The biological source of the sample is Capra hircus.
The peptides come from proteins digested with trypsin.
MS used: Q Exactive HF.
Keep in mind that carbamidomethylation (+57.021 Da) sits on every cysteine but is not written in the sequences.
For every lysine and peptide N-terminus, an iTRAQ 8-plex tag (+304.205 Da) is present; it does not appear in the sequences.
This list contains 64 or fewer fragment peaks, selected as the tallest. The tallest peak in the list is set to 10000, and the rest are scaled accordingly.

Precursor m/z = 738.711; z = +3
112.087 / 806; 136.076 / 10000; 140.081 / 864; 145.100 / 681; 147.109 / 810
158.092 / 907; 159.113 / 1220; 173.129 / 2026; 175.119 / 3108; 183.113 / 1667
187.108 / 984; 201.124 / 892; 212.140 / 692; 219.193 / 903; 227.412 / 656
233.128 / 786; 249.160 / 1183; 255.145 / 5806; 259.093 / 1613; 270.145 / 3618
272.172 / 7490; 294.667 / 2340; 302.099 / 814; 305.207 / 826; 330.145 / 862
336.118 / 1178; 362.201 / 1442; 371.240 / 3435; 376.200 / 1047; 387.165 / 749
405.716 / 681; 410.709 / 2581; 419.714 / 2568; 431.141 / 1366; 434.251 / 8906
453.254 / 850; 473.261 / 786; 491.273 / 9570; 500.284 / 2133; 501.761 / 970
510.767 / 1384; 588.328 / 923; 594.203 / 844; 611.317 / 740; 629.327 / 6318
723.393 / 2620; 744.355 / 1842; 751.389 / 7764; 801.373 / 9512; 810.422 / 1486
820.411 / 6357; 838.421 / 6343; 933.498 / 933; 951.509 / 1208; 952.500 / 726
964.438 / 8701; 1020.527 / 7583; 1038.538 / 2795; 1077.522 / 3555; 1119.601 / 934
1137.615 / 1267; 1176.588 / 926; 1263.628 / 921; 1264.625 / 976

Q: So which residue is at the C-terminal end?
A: That is arginine (R).

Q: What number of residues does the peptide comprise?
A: Peptide length = 17 residues.

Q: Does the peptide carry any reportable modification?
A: No.

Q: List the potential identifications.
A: EGPYSISVLYGDEEVPR (0.99)

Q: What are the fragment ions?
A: 112.087 (imm R-NH3) | 136.076 (imm Y) | 158.092 (y1-NH3) | 159.113 (int SV-CO) | 173.129 (int SI-CO) | 175.119 (y1) | 183.113 (int SI-H2O) | 187.108 (int SV) | 201.124 (int SI) | 255.145 (y2-NH3) | 259.093 (int EE) | 272.172 (y2) | 302.099 (int GDE) | 336.118 (int YGD) | 371.240 (y3) | 431.141 (int GDEE) | 434.251 (b1) | 473.261 (b2-H2O) | 491.273 (b2) | 500.284 (y4) | 588.328 (b3) | 611.317 (y5-H2O) | 629.327 (y5) | 723.393 (a4) | 744.355 (y6) | 751.389 (b4) | 801.373 (y7) | 820.411 (b5-H2O) | 838.421 (b5) | 933.498 (b6-H2O) | 951.509 (b6) | 964.438 (y8) | 1020.527 (b7-H2O) | 1038.538 (b7) | 1077.522 (y9) | 1119.601 (b8-H2O) | 1137.615 (b8) | 1176.588 (y10) | 1263.628 (y11) | 1264.625 (y11 M+1)

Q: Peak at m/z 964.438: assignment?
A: The m/z 964.438 peak is y8, meaning the last 8 residues (YGDEEVPR), charge 1+.

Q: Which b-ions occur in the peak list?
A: b1, b2, b3, b4, b5, b6, b7 and b8.

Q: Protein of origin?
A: Filamin A (FLNA, A0A452E7C9), residues 1516 to 1532.